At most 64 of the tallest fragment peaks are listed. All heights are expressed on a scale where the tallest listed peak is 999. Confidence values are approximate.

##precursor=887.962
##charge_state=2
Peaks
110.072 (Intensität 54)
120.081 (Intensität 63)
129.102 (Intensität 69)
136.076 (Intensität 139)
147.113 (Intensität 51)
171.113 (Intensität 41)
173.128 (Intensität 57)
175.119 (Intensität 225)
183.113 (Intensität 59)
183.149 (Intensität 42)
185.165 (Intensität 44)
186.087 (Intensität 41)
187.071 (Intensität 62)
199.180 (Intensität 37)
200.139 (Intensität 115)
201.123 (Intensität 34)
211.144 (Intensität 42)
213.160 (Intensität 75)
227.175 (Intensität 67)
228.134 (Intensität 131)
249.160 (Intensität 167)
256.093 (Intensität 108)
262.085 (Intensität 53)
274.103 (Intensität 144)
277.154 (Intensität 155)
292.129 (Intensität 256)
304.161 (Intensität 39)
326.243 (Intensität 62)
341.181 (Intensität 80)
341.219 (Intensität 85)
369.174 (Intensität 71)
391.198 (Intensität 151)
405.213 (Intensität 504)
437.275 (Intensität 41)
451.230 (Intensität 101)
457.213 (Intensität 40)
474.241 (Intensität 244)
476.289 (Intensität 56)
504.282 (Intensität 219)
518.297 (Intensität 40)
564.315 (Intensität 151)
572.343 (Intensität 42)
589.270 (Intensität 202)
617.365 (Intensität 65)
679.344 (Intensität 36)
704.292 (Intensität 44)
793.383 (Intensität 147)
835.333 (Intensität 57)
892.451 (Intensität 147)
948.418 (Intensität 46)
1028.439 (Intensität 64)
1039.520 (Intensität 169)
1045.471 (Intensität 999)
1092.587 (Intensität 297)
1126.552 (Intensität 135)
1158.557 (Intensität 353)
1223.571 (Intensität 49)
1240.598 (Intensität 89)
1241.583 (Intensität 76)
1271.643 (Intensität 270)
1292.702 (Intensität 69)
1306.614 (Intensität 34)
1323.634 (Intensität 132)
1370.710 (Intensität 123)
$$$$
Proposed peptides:
* IYQVILPLMDDNNAR (confidence 99%)
Theoretical neutral mass: 1773.9084 Da; Bond coverage: 11 of 14; Residues the ladder does not order: I1-Y2, N12-A14
Fragment ions:
ion	m/z
y1+	175.12
y4+	474.24
y5+	589.27
y6+	704.29
y7+	835.33
y8+	948.42
y9+	1045.47
y10+	1158.56
y11+	1271.64
y12+	1370.71
b2+	277.15
b3+	405.21
b4+	504.28
b5+	617.37
y4-NH3+	457.21
y9-NH3+	1028.44
a2+	249.16
a4+	476.29
LP-CO internal	183.15
VI-CO internal	185.17
NA internal	186.09
IL-CO internal	199.18
QV-CO internal	200.14
LP internal	211.14
VI internal	213.16
IL internal	227.18
QV internal	228.13
YQ internal	292.13
VIL internal	326.24
QVI internal	341.22
YQV internal	391.20
Y immonium	136.08

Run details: Species in the dataset: Spodoptera frugiperda and Trichoplusia ni. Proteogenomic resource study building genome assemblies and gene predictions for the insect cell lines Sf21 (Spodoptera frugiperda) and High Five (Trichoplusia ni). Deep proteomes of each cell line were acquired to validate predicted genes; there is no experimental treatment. The sample: strain: Sf21; material: cells; extract: tryptic peptides, high pH reversed-phase prefractionated; method: MaxQuant Andromeda peak list, HCD FTMS. The digestion used trypsin. Multiply charged fragments may be listed at their singly charged m/z, since the data were charge-deconvoluted.